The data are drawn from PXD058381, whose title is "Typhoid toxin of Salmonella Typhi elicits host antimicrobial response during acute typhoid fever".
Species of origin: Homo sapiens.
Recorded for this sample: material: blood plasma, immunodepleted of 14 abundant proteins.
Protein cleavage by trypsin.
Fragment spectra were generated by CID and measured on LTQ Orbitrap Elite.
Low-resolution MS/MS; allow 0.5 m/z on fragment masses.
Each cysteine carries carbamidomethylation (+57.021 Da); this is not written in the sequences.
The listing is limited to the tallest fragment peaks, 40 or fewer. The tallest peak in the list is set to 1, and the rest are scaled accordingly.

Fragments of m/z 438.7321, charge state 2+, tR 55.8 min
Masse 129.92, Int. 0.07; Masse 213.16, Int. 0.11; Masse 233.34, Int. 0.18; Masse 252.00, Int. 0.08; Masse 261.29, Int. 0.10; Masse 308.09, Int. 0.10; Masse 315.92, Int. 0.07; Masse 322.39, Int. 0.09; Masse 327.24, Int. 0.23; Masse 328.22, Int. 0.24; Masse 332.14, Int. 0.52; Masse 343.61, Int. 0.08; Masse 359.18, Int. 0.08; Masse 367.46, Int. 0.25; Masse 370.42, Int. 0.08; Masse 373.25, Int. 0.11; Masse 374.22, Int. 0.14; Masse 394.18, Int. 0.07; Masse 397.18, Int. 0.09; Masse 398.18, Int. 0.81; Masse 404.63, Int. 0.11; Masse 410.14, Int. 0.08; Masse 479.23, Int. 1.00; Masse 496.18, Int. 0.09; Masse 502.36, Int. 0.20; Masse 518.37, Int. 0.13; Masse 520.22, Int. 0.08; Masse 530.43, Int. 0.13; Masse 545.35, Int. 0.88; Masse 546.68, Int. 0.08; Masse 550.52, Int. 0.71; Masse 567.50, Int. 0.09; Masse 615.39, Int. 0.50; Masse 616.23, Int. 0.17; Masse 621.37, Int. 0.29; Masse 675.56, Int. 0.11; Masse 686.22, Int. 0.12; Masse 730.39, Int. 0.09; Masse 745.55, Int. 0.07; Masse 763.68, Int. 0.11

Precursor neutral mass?
Using (m/z − 1.00728) × 2, the mass is 875.450 Da.

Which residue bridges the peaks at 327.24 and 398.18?
The gap is 70.94, which matches alanine (A), residue mass 71.04.

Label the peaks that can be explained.
332.14 y3
479.23 y4
550.52 y5
621.37 y6
327.24 b4
398.18 b5
545.35 b6
730.39 b8

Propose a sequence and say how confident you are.
AALAAFNAQ [strong, 95%]